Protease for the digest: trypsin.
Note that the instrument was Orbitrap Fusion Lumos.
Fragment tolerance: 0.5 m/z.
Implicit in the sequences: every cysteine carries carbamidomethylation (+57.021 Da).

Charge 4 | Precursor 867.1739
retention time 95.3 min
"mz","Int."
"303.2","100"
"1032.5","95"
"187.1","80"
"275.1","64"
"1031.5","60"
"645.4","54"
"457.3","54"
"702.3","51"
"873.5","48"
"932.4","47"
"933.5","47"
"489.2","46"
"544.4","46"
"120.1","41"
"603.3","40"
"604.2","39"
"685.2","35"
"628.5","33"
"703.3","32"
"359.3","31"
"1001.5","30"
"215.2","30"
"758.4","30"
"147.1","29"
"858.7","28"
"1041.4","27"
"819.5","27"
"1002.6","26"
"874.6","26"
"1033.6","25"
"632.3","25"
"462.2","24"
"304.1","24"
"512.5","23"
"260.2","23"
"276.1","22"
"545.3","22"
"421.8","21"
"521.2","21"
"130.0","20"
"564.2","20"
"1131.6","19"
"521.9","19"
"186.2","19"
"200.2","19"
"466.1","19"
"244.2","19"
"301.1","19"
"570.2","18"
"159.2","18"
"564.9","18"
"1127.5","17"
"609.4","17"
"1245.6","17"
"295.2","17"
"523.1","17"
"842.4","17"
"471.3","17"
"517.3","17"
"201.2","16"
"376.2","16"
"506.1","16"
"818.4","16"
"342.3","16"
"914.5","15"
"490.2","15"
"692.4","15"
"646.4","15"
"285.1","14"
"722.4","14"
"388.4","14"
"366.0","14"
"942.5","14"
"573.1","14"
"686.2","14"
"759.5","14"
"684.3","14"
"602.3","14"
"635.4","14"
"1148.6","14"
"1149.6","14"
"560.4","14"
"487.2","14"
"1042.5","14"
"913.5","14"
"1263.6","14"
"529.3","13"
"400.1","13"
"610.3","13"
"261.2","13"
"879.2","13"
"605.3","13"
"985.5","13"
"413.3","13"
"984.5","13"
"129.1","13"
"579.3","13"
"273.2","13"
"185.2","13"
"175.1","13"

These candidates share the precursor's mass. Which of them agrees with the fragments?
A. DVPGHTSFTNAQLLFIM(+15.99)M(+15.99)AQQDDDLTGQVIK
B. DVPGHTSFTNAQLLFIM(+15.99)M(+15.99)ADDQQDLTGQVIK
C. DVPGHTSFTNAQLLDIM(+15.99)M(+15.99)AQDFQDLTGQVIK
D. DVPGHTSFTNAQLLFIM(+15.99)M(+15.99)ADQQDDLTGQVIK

The answer is C.

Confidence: 99%
Ion assignments: 147.1 -> y1, 260.2 -> y2, 359.3 -> y3, 487.2 -> y4, 544.4 -> y5, 645.4 -> y6, 758.4 -> y7, 873.5 -> y8, 1001.5 -> y9, 1148.6 -> y10, 1263.6 -> y11, 879.2 -> y15^2+, 215.2 -> b2, 1127.5 -> b11, 628.5 -> b12^2+, 129.1 -> y1-H2O, 342.3 -> y3-NH3, 1131.6 -> y10-NH3, 1245.6 -> y11-H2O, 187.1 -> a2, 579.3 -> a6, 914.5 -> a9, 120.1 -> Imm-F, 646.4 -> y6 iso1, 759.5 -> y7 iso1, 874.6 -> y8 iso1